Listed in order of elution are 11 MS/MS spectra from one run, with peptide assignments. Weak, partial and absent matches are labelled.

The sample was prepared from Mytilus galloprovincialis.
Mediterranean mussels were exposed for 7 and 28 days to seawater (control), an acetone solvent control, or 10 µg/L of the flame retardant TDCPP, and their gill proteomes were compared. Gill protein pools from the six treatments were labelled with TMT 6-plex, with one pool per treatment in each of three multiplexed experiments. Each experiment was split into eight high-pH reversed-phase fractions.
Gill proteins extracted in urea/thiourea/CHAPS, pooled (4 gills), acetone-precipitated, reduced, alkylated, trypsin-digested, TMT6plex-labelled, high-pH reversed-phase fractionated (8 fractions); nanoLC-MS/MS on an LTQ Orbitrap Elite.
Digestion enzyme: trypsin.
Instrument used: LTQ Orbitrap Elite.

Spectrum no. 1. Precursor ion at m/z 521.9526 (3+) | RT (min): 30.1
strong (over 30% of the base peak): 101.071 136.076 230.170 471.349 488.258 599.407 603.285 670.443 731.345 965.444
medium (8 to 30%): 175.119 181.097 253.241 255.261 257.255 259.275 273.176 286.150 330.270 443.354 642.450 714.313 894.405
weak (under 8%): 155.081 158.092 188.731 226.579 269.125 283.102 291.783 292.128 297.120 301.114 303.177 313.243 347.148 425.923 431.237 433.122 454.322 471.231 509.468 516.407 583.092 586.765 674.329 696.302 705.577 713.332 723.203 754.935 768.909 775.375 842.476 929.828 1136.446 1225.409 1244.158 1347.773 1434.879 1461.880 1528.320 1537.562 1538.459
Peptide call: K(tmt)LQAYQDGQQR
Posterior probability: 0.95
Other candidates: none in contention
Modifications: a TMT 6/10/11-plex tag on K1; Error: -0.5 ppm; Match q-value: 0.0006; Taxon: Mytilus galloprovincialis
Identified fragments: 101.071 (imm. Q) | 136.076 (imm. Y) | 158.092 (y1-NH3+) | 175.119 (y1+) | 230.170 (cleaved tag) | 286.150 (y2-NH3+) | 292.128 (internal-YQ) | 301.114 (internal-QDG) | 303.177 (y2+) | 330.270 (a1+) | 431.237 (y3+) | 443.354 (a2+) | 454.322 (b2-NH3+) | 471.231 (y4-NH3+) | 471.349 (b2+) | 488.258 (y4+) | 599.407 (b3+) | 603.285 (y5+) | 642.450 (a4+) | 670.443 (b4+) | 713.332 (y6-H2O+) | 714.313 (y6-NH3+) | 731.345 (y6+) | 894.405 (y7+) | 965.444 (y8+)

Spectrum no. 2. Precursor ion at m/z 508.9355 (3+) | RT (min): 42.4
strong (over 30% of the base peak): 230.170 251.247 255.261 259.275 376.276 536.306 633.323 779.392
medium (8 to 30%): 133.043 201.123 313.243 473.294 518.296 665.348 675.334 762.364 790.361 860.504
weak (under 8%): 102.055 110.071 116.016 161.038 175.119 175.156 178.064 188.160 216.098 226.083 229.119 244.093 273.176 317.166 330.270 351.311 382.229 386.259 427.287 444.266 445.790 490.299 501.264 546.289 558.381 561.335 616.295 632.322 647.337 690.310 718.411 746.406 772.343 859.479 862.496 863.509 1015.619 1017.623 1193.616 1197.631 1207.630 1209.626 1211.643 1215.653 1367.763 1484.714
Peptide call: C(cam)K(tmt)DINEC(cam)K(tmt)
Posterior probability: 0.99
Other candidates: none in contention
Modifications: carbamidomethylation on C1, a TMT 6/10/11-plex tag on K2, carbamidomethylation on C7 and a TMT 6/10/11-plex tag on K8; Error: +0.3 ppm; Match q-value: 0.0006; Taxon: Mytilus galloprovincialis
Identified fragments: 102.055 (imm. E) | 133.043 (a1+) | 201.123 (internal-DI-CO) | 216.098 (internal-NE-CO) | 226.083 (internal-NE-H2O) | 229.119 (internal-DI) | 230.170 (cleaved tag) | 244.093 (internal-NE) | 317.166 (b3++) | 376.276 (y1+) | 473.294 (internal-K(tmt)D) | 490.299 (a2+) | 501.264 (b2-NH3+) | 518.296 (b2+) | 536.306 (y2+) | 616.295 (b3-NH3+) | 633.323 (b3+) | 647.337 (y3-H2O+) | 665.348 (y3+) | 718.411 (a4+) | 746.406 (b4+) | 762.364 (y4-NH3+) | 779.392 (y4+)

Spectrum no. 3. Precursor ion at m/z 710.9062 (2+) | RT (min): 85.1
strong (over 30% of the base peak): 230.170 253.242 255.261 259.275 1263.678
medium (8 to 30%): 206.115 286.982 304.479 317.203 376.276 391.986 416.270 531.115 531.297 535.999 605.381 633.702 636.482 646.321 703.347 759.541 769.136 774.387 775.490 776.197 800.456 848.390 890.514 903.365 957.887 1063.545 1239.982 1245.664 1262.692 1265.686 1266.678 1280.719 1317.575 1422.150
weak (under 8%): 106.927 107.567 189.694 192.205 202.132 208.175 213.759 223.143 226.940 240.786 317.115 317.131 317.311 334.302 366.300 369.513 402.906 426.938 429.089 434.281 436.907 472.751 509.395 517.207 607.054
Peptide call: (tmt)-SVN(deam)DGLTQK(tmt)
Posterior probability: 0.90
Other candidates: none in contention
Modifications: a TMT 6/10/11-plex tag on the N-terminus, deamidation on N3 and a TMT 6/10/11-plex tag on K9; Error: +0.2 ppm; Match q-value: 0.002; Taxon: Mytilus galloprovincialis
Identified fragments: 230.170 (cleaved tag) | 317.203 (b1+) | 376.276 (y1+) | 416.270 (b2+) | 531.297 (b3+) | 605.381 (y3+) | 646.321 (b4+) | 703.347 (b5+) | 775.490 (y5+) | 890.514 (y6+)

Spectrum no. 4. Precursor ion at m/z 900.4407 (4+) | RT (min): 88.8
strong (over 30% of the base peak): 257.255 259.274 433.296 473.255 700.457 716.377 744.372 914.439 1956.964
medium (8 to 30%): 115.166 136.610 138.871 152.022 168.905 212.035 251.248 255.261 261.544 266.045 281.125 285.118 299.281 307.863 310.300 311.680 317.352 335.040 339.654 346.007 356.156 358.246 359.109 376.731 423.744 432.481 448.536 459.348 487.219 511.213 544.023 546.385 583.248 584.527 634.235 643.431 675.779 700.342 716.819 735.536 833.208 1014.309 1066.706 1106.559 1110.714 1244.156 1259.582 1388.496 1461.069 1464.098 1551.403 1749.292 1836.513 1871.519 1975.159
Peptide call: (tmt)-AGDP(ox)GTP(ox)GPP(ox)GESGTQGERGEQGFP(ox)GNAGPIGK(tmt)
Posterior probability: 0.35
Other candidates: none in contention
Identified fragments: 285.118 (internal-P(ox)GN) | 356.156 (internal-P(ox)GNA) | 433.296 (y2+) | 473.255 (b3+) | 546.385 (y3+) | 643.431 (y4+) | 700.457 (y5+) | 716.377 (a6+) | 744.372 (b6+) | 914.439 (b8+)

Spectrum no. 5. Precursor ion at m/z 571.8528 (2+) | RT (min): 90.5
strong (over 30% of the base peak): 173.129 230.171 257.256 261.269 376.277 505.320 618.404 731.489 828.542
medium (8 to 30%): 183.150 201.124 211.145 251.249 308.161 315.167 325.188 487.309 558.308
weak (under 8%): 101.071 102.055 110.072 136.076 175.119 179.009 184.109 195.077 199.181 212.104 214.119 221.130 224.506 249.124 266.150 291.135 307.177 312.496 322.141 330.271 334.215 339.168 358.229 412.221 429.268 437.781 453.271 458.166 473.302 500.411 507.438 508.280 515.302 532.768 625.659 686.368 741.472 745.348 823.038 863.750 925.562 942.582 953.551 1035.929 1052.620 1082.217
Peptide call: TVNPLIEK(tmt)
Posterior probability: 0.99
Other candidates: none in contention
Modifications: a TMT 6/10/11-plex tag on K8; Error: +0.1 ppm; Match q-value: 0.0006; Taxon: Mytilus galloprovincialis
Identified fragments: 102.055 (imm. E) | 173.129 (a2+) | 183.150 (internal-PL-CO) | 184.109 (internal-NP-CO) | 201.124 (b2+) | 211.145 (internal-PL) | 212.104 (internal-NP) | 214.119 (internal-VN) | 230.171 (cleaved tag) | 315.167 (b3+) | 325.188 (internal-NPL) | 376.277 (y1+) | 412.221 (b4+) | 453.271 (internal-PLIE) | 487.309 (y2-H2O+) | 505.320 (y2+) | 508.280 (b5-NH3+) | 618.404 (y3+) | 731.489 (y4+) | 828.542 (y5+) | 925.562 (y6-NH3+) | 942.582 (y6+)

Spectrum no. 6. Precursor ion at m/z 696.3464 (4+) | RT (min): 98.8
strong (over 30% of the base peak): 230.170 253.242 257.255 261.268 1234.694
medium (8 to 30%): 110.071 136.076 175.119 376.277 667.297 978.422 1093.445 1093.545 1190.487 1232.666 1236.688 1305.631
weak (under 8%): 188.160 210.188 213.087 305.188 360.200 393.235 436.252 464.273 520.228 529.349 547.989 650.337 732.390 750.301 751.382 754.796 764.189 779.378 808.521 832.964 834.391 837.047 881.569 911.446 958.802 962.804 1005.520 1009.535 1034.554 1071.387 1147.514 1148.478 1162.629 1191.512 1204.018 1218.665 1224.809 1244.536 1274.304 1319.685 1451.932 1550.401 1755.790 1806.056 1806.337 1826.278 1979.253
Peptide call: (tmt)-YAEGENK(tmt)PDLPN(deam)GDRFC(cam)NAR
Posterior probability: 0.85
Other candidates: none in contention
Modifications: a TMT 6/10/11-plex tag on the N-terminus, a TMT 6/10/11-plex tag on K7, deamidation on N12 and carbamidomethylation on C17; Error: +0.7 ppm; Taxon: Mytilus galloprovincialis
Identified fragments: 136.076 (imm. Y) | 175.119 (y1+) | 230.170 (cleaved tag) | 360.200 (y3+) | 393.235 (b1+) | 464.273 (b2+) | 520.228 (y4+) | 650.337 (b4+) | 667.297 (y5+) | 751.382 (a5+) | 779.378 (b5+) | 978.422 (y8-NH3+) | 1093.445 (y9-NH3+) | 1190.487 (y10-NH3+) | 1232.666 (b7-H2O+)

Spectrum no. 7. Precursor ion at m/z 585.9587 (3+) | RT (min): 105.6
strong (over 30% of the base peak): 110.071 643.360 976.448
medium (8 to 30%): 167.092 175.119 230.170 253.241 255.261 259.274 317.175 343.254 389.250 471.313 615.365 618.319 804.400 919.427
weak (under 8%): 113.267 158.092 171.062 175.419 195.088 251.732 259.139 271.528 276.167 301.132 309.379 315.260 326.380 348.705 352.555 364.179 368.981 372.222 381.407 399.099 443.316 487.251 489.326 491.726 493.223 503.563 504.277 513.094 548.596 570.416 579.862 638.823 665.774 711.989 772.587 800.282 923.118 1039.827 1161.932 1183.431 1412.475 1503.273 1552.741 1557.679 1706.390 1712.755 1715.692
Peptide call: (tmt)-LQN(deam)GHGDWNDLTR
Posterior probability: 0.90
Other candidates: none in contention
Modifications: a TMT 6/10/11-plex tag on the N-terminus and deamidation on N3; Error: +0.2 ppm; Taxon: Mytilus galloprovincialis
Identified fragments: 110.071 (imm. H) | 158.092 (y1-NH3+) | 167.092 (internal-GH-CO) | 175.119 (y1+) | 195.088 (internal-GH) | 230.170 (cleaved tag) | 259.139 (y2-NH3+) | 276.167 (y2+) | 301.132 (internal-WN) | 315.260 (a1+) | 343.254 (b1+) | 372.222 (y3-NH3+) | 389.250 (y3+) | 443.316 (a2+) | 471.313 (b2+) | 487.251 (y4-NH3+) | 504.277 (y4+) | 615.365 (a4+) | 618.319 (y5+) | 643.360 (b4+) | 804.400 (y6+) | 919.427 (y7+) | 976.448 (y8+)

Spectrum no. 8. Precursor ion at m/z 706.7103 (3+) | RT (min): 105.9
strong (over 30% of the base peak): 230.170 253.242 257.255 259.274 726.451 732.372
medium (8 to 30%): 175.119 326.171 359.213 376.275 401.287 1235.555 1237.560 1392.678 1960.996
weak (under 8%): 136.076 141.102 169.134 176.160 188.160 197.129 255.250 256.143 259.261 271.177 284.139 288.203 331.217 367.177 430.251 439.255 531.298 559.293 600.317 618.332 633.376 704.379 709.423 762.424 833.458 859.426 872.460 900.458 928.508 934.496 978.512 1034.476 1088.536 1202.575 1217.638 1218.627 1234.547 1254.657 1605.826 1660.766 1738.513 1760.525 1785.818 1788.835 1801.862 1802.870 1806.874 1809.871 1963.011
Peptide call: (tmt)-ETGTNPAPWTAEEQK(tmt) via the M+1 peak
Posterior probability: 0.90
Other candidates: none in contention
Modifications: a TMT 6/10/11-plex tag on the N-terminus and a TMT 6/10/11-plex tag on K15; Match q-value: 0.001; Taxon: Mytilus galloprovincialis
Identified fragments: 230.170 (cleaved tag) | 331.217 (a1+) | 359.213 (b1+) | 376.275 (y1+) | 600.317 (b4-H2O+) | 618.332 (b4+) | 633.376 (y3+) | 704.379 (a5+) | 732.372 (b5+) | 762.424 (y4+) | 833.458 (y5+) | 900.458 (b7+) | 934.496 (y6+) | 1217.638 (y8+)
Further peaks fit a co-eluting peptide: (tmt)-EAEK(tmt)NC(cam)SDPVELLR, 3+, precursor 706.71. Ions: 175.119 (y1+) | 288.203 (y2+) | 401.287 (y3+) | 430.251 (b2+) | 559.293 (b3+) | 726.451 (y6+) | 928.508 (y8+) | 1088.536 (y9+) | 1392.678 (b8+)

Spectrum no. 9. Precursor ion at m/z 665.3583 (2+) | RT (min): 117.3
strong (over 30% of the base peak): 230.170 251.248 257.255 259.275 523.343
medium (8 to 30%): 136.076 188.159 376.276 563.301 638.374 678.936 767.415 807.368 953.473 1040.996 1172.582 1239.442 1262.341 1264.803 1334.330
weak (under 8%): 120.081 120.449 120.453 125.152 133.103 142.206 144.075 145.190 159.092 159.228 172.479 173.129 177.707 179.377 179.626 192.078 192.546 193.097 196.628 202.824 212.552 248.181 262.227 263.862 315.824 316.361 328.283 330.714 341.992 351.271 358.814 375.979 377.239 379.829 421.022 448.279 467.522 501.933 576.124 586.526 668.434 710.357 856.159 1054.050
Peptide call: (tmt)-FADEN(deam)FK(tmt)
Posterior probability: 0.99
Other candidates: none in contention
Modifications: a TMT 6/10/11-plex tag on the N-terminus, deamidation on N5 and a TMT 6/10/11-plex tag on K7; Error: +0.2 ppm; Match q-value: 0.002; Taxon: Mytilus galloprovincialis
Identified fragments: 120.081 (imm. F) | 230.170 (cleaved tag) | 376.276 (y1+) | 377.239 (b1+) | 448.279 (b2+) | 523.343 (y2+) | 563.301 (b3+) | 638.374 (y3+) | 767.415 (y4+) | 807.368 (b5+) | 953.473 (y6+)

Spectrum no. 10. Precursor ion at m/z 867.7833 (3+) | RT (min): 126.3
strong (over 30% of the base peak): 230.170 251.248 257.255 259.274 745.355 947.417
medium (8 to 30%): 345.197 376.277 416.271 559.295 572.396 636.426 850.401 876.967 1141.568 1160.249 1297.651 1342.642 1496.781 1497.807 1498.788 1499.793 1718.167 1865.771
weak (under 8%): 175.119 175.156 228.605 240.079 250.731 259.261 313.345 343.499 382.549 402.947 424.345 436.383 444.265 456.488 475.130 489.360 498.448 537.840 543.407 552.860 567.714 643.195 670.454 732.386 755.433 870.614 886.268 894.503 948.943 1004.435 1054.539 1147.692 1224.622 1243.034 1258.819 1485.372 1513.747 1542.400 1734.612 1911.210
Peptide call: (tmt)-DVDADSN(deam)GK(tmt)VSC(cam)EEFLK(tmt)
Posterior probability: 0.90
Other candidates: none in contention
Modifications: a TMT 6/10/11-plex tag on the N-terminus, deamidation on N7, a TMT 6/10/11-plex tag on K9, carbamidomethylation on C12 and a TMT 6/10/11-plex tag on K17; Error: +1.2 ppm; Taxon: Mytilus galloprovincialis
Identified fragments: 230.170 (cleaved tag) | 345.197 (b1+) | 376.277 (y1+) | 416.271 (a2+) | 444.265 (b2+) | 489.360 (y2+) | 559.295 (b3+) | 636.426 (y3+) | 745.355 (b5+) | 876.967 (y11-NH3++) | 894.503 (y5+) | 947.417 (b7+) | 1004.435 (b8+) | 1054.539 (y6+) | 1141.568 (y7+)

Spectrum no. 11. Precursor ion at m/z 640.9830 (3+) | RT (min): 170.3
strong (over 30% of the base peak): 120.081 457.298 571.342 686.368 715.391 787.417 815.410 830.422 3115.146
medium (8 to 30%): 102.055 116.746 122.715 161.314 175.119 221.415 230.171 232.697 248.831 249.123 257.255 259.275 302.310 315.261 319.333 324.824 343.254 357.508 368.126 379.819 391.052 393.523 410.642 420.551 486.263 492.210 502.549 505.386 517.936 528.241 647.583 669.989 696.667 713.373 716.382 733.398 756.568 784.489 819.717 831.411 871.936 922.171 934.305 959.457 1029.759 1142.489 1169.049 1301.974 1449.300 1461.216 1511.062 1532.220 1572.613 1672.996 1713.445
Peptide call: (tmt)-INNDEFEDLT(-h2o)NVMR
Posterior probability: 0.60
Other candidates: (tmt)-INNDEFED(-h2o)LTNVMR (0.25)
Identified fragments (top candidate): 102.055 (imm. E) | 120.081 (imm. F) | 175.119 (y1+) | 230.171 (cleaved tag) | 315.261 (a1+) | 343.254 (b1+) | 457.298 (b2+) | 571.342 (b3+) | 686.368 (b4+) | 715.391 (y6+) | 787.417 (a5+) | 815.410 (b5+) | 830.422 (y7+) | 959.457 (y8+)